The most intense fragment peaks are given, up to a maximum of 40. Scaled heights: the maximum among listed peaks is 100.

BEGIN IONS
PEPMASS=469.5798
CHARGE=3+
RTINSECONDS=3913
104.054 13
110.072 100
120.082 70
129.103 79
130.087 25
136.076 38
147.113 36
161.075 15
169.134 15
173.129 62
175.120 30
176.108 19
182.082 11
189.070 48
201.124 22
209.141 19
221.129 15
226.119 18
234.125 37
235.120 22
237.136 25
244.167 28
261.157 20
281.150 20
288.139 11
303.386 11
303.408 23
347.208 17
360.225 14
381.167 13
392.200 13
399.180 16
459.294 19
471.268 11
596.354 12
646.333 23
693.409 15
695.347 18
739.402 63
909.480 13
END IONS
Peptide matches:
  NFHVSEPHVVNK	confident, 99%
Chemical formula: C63H95N19O18
Calculated mass: 1405.7102 Da
Precursor mass error: +5.2 ppm
Intensity explained: 45%
Bonds covered: 8 of 11
Protein match: Large ribosomal subunit protein mL39 (mRpL39, Q9VUJ0)
Position in protein: 122-133
Precursor neutral mass: 1405.718 Da
Peaks accounted for: 147.11 [y1] | 261.16 [y2] | 360.23 [y3] | 459.29 [y4] | 596.35 [y5] | 693.41 [y6] | 347.21 [y6 2+] | 909.48 [y8] | 399.18 [b3] | 129.10 [y1-H2O] | 130.09 [y1-NH3] | 381.17 [b3-H2O] | 234.13 [a2] | 110.07 [imm. H] | 120.08 [imm. F]

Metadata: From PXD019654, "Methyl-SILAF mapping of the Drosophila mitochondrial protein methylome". Taxonomy: Drosophila melanogaster. Digestion was done with trypsin. MS2 fragmentation method: HCD.